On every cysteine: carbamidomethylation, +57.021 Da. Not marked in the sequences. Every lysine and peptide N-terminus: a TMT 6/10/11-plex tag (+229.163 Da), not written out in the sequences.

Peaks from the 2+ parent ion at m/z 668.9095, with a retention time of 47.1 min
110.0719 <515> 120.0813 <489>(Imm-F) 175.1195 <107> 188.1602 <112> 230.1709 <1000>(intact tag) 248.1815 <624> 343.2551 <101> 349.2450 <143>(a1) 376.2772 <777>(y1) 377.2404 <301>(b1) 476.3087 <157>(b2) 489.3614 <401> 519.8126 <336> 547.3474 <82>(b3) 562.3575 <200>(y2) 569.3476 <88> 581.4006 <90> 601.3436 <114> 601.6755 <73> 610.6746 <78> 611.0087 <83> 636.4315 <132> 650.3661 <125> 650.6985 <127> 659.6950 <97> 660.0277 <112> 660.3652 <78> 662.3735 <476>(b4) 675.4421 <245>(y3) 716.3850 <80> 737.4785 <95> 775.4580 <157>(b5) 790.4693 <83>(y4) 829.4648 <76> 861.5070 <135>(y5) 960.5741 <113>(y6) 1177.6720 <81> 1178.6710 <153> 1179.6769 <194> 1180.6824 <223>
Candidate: FVADLWK
Estimated confidence: high, 99%
Chemical formula: C60[13C]8H103N11[15N]2O14
Theoretical neutral mass: 1335.7957 Da
Mass error: +6.6 ppm
Explained intensity: 50%
Bonds covered: 6 of 6
Observed mass: 1335.804 Da

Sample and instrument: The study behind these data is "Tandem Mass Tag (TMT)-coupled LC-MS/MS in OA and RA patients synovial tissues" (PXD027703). Sample from Homo sapiens. Experimental condition: run type: fraction series; material: synovial tissue; mixed groups: rheumatoid arthritis pools and osteoarthritis pools; extract: high pH reversed-phase peptide fraction. Cleaved with trypsin. The mass spectrometer used was Q Exactive, with HCD as the fragmentation method.